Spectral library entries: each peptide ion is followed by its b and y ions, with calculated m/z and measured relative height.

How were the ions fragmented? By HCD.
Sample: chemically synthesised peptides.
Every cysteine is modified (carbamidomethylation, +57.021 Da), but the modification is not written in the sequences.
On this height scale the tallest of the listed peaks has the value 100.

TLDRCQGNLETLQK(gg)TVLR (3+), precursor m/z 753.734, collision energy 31
m=175.119;h=35 <y1>
m=215.139;h=32 <b2>
m=288.203;h=16 <y2>
m=330.166;h=4 <b3>
m=365.732;h=4 <y5^2>
m=387.271;h=11 <y3>
m=429.761;h=11 <y6^2>
m=473.214;h=29 <b8^2>
m=486.303;h=12 <y7^2>
m=488.319;h=48 <y4>
m=529.756;h=28 <b9^2>
m=536.827;h=11 <y8^2>
m=594.277;h=9 <b10^2>
m=644.801;h=11 <b11^2>
m=714.912;h=5 <y11^2>
m=730.457;h=70 <y5>
m=774.356;h=16 <b6>
m=831.378;h=12 <b7>
m=858.516;h=100 <y6>
m=886.441;h=6 <b14^2>
m=945.421;h=59 <b8>
m=971.600;h=44 <y7>
m=1023.031;h=8 <y16^2>
m=1058.505;h=23 <b9>
m=1072.647;h=53 <y8>
m=1187.547;h=31 <b10>
m=1201.690;h=28 <y9>
m=1288.595;h=9 <b11>
m=1401.679;h=6 <b12>

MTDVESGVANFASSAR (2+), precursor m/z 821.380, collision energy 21
m=175.119;h=6 <y1>
m=233.095;h=12 <b2>
m=246.156;h=6 <y2>
m=333.188;h=9 <y3>
m=348.122;h=33 <b3>
m=420.220;h=24 <y4>
m=447.191;h=33 <b4>
m=491.257;h=21 <y5>
m=576.233;h=33 <b5>
m=638.326;h=18 <y6>
m=647.823;h=6 <y13^2>
m=663.265;h=15 <b6>
m=705.336;h=6 <y14^2>
m=720.287;h=12 <b7>
m=752.369;h=39 <y7>
m=755.860;h=6 <y15^2>
m=819.355;h=36 <b8>
m=823.406;h=100 <y8>
m=890.392;h=15 <b9>
m=922.474;h=21 <y9>
m=979.496;h=55 <y10>
m=1004.435;h=3 <b10>
m=1066.528;h=85 <y11>
m=1151.504;h=9 <b11>
m=1195.570;h=67 <y12>
m=1222.541;h=6 <b12>
m=1294.639;h=9 <y13>
m=1309.573;h=3 <b13>
m=1409.666;h=9 <y14>

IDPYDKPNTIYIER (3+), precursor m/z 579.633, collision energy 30
m=175.119;h=7 <y1>
m=229.118;h=32 <b2>
m=290.658;h=3 <y4^2>
m=304.162;h=4 <y2>
m=417.246;h=9 <y3>
m=503.272;h=5 <y8^2>
m=567.319;h=13 <y9^2>
m=580.309;h=68 <y4>
m=624.833;h=20 <y10^2>
m=693.393;h=8 <y5>
m=706.364;h=40 <y11^2>
m=754.891;h=100 <y12^2>
m=794.441;h=3 <y6>
m=812.404;h=15 <y13^2>
m=908.484;h=4 <y7>
m=1005.536;h=47 <y8>
m=1133.631;h=3 <y9>
m=1248.658;h=4 <y10>

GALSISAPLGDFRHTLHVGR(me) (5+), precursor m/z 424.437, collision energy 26
m=129.066;h=6 <b2>
m=173.116;h=1 <y3^2>
m=189.135;h=2 <y1>
m=241.645;h=11 <y4^2>
m=242.150;h=7 <b3>
m=246.156;h=4 <y2>
m=329.182;h=4 <b4>
m=345.224;h=11 <y3>
m=348.711;h=2 <y6^2>
m=379.553;h=36 <y9^3>
m=436.902;h=18 <y11^3>
m=474.597;h=25 <y12^3>
m=474.921;h=17 <b14^3>
m=482.283;h=10 <y4>
m=506.948;h=100 <y13^3>
m=529.298;h=1 <b6>
m=530.627;h=10 <y14^3>
m=559.638;h=1 <y15^3>
m=568.825;h=32 <y9^2>
m=595.367;h=3 <y5>
m=626.339;h=3 <y10^2>
m=654.850;h=58 <y11^2>
m=711.392;h=37 <y12^2>
m=759.918;h=24 <y13^2>
m=795.437;h=1 <y14^2>
m=833.474;h=1 <y7>
m=838.953;h=9 <y15^2>

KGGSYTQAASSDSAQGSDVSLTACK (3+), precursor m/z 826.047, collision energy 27
m=147.113;h=6 <y1>
m=307.143;h=20 <y2>
m=330.177;h=2 <b4>
m=361.677;h=2 <b7^2>
m=378.181;h=21 <y3>
m=397.196;h=7 <b8^2>
m=432.714;h=7 <b9^2>
m=476.230;h=9 <b10^2>
m=479.228;h=34 <y4>
m=493.241;h=7 <b5>
m=519.746;h=1 <b11^2>
m=577.260;h=9 <b12^2>
m=583.280;h=13 <y11^2>
m=592.312;h=14 <y5>
m=594.288;h=10 <b6>
m=618.798;h=3 <y12^2>
m=620.776;h=21 <b13^2>
m=656.294;h=8 <b14^2>
m=662.314;h=1 <y13^2>
m=679.344;h=47 <y6>
m=720.323;h=8 <b15^2>
m=722.347;h=22 <b7>
m=748.834;h=15 <b16^2>
m=778.413;h=18 <y7>
m=792.350;h=2 <b17^2>
m=793.384;h=28 <b8>
m=806.860;h=1 <y16^2>
m=842.378;h=2 <y17^2>
m=849.864;h=6 <b18^2>
m=864.421;h=47 <b9>
m=893.440;h=20 <y8>
m=899.398;h=4 <b19^2>
m=942.914;h=3 <b20^2>
m=951.453;h=20 <b10>
m=980.472;h=27 <y9>
m=1037.493;h=100 <y10>
m=1038.485;h=53 <b11>
m=1153.512;h=14 <b12>
m=1165.552;h=26 <y11>
m=1236.589;h=8 <y12>
m=1240.544;h=9 <b13>
m=1311.581;h=23 <b14>
m=1323.621;h=4 <y13>
m=1438.648;h=2 <y14>
m=1439.640;h=6 <b15>
m=1525.680;h=1 <y15>
m=1612.712;h=2 <y16>

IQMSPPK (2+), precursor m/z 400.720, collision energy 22
m=147.113;h=2 <y1>
m=242.150;h=51 <b2>
m=244.166;h=4 <y2>
m=341.218;h=35 <y3>
m=344.178;h=12 <y6^2>
m=373.190;h=4 <b3>
m=428.250;h=17 <y4>
m=460.222;h=2 <b4>
m=559.291;h=100 <y5>
m=654.328;h=1 <b6>
m=687.349;h=45 <y6>

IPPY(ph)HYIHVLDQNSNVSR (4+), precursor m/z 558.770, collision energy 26
m=175.119;h=17 <y1>
m=211.144;h=35 <b2>
m=262.151;h=54 <y2>
m=281.651;h=7 <y5^2>
m=361.219;h=60 <y3>
m=475.262;h=100 <y4>
m=557.596;h=11 <b13^3>
m=562.294;h=49 <y5>
m=600.784;h=20 <b9^2>
m=674.646;h=30 <y16^3>
m=676.337;h=15 <y6>
m=706.997;h=24 <y17^3>
m=714.839;h=36 <b11^2>
m=778.869;h=58 <b12^2>
m=835.890;h=58 <b13^2>
m=879.406;h=5 <b14^2>
m=919.423;h=8 <y8>

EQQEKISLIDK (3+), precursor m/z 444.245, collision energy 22
m=147.113;h=9 <y1>
m=188.116;h=2 <y3^2>
m=244.658;h=8 <y4^2>
m=258.108;h=11 <b2>
m=262.140;h=17 <y2>
m=288.174;h=16 <y5^2>
m=344.716;h=6 <y6^2>
m=375.224;h=46 <y3>
m=408.763;h=28 <y7^2>
m=422.214;h=2 <b7^2>
m=473.284;h=31 <y8^2>
m=488.308;h=42 <y4>
m=515.210;h=1 <b4>
m=537.314;h=48 <y9^2>
m=575.340;h=100 <y5>
m=601.343;h=5 <y10^2>
m=643.305;h=2 <b5>
m=688.424;h=9 <y6>
m=756.389;h=1 <b6>

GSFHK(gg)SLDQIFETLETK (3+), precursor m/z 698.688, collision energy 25
m=147.113;h=3 <y1>
m=248.160;h=9 <y2>
m=377.203;h=4 <y3>
m=429.188;h=3 <b4>
m=434.227;h=7 <y7^2>
m=436.225;h=4 <b7^2>
m=490.287;h=5 <y4>
m=490.769;h=3 <y8^2>
m=493.738;h=13 <b8^2>
m=554.798;h=3 <y9^2>
m=557.767;h=43 <b9^2>
m=591.335;h=17 <y5>
m=612.311;h=5 <y10^2>
m=614.309;h=47 <b10^2>
m=671.326;h=5 <b5>
m=687.844;h=12 <b11^2>
m=720.377;h=31 <y6>
m=752.365;h=6 <b12^2>
m=758.358;h=3 <b6>
m=802.889;h=5 <b13^2>
m=833.438;h=3 <y13^2>
m=859.431;h=1 <b14^2>
m=867.446;h=100 <y7>
m=871.442;h=8 <b7>
m=901.968;h=3 <y14^2>
m=923.952;h=3 <b15^2>
m=974.476;h=2 <b16^2>
m=975.502;h=3 <y15^2>
m=980.530;h=23 <y8>
m=986.469;h=9 <b8>
m=1108.589;h=5 <y9>
m=1114.528;h=10 <b9>
m=1223.615;h=4 <y10>
m=1227.612;h=5 <b10>